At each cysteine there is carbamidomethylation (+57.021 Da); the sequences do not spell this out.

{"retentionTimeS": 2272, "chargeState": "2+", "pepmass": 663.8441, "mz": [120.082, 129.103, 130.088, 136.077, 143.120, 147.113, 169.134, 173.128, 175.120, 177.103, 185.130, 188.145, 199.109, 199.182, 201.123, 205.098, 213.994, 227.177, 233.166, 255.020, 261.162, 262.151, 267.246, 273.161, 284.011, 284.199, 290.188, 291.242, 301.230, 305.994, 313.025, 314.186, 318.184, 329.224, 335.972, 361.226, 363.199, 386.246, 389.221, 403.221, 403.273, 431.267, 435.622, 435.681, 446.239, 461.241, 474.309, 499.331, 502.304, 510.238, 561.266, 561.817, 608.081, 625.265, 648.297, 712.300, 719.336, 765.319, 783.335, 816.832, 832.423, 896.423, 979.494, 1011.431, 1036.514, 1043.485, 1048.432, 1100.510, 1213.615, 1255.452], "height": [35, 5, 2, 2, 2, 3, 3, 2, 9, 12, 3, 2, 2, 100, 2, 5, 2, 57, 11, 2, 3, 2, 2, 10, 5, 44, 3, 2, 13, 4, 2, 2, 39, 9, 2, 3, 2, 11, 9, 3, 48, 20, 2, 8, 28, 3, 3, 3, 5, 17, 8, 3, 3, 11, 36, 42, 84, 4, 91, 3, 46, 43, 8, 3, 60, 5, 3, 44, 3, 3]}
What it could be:
- ILGFIASDM[+15.9949]TSR (0.99)
PTMs: oxidation on M9
Elemental formula: C57H95N15O19S
Calculated mass: 1325.6649 Da
Cleavages seen: 10 of 11
Stretches of unproven order: none
Fragment matches:
120.082: imm F
175.120: y(1)
177.103: int(GF-CO)
185.130: int(IA)
199.182: a(2)
205.098: int(GF)
227.177: b(2)
233.166: int(FI-CO)
261.162: int(FI)
262.151: y(2)
284.199: b(3)
318.184: int(LGF)
363.199: y(3)
389.221: int(GFIA)
403.273: a(4)
431.267: b(4)
446.239: y(4)-CH4SO
510.238: y(4)
561.266: y(5)-CH4SO
625.265: y(5)
648.297: y(6)-CH4SO
712.300: y(6)
719.336: y(7)-CH4SO
765.319: y(7)-H2O
783.335: y(7)
832.423: y(8)-CH4SO
896.423: y(8)
979.494: y(9)-CH4SO
1036.514: y(10)-CH4SO
1043.485: y(9)
1100.510: y(10)

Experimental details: In terms of species, the sample is from Homo sapiens. Fragment ions were generated by HCD.